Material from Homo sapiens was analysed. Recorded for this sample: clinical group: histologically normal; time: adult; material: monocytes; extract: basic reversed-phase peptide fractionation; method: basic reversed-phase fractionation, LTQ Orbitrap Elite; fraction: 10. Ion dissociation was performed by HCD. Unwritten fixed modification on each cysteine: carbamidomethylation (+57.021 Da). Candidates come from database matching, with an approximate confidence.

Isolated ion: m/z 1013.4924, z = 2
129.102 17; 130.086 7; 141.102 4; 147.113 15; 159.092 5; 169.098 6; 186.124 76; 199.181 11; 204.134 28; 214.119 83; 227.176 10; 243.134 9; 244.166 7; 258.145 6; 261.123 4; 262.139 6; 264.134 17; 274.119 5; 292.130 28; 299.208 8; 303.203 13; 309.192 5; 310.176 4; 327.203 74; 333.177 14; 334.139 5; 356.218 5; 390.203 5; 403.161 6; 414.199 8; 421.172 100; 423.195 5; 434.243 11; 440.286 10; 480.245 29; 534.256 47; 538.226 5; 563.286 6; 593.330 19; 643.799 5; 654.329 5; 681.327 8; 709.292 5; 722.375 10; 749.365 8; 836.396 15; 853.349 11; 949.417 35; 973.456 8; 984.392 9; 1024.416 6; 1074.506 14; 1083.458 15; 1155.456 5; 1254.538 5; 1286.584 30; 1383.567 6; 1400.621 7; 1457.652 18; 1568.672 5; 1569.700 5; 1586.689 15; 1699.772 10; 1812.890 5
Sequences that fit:
  NVLLEGNPDTHSWEMVGK (0.99)
Modified residues: none
Theoretical neutral mass: 2024.9626 Da
Precursor error: +3.8 ppm
Share of listed intensity explained: 56%
Measured neutral mass: 2024.970 Da
Order not fixed by the main ion series: N1-V2, P8-D9
Peaks accounted for:
214.12,b2
186.12,a2
327.20,b3
1286.58,y11
204.13,y2
1457.65,y13
129.10,y1-H2O
836.40,y7
1586.69,y14
147.11,y1
1074.51,y9
303.20,y3
199.18,internal-LL-CO
434.24,y4
440.29,b4
227.18,internal-LL
1699.77,y15
243.13,internal-LE
299.21,a3
749.37,y6
414.20,internal-LEGN
973.46,y8
130.09,y1-NH3
1400.62,y12
563.29,y5
403.16,internal-SWE
309.19,b3-H2O
274.12,internal-SW
1568.67,y14-H2O
159.09,immonium W
356.22,internal-LLE
643.80,y11++
538.23,internal-PDTHS
310.18,b3-NH3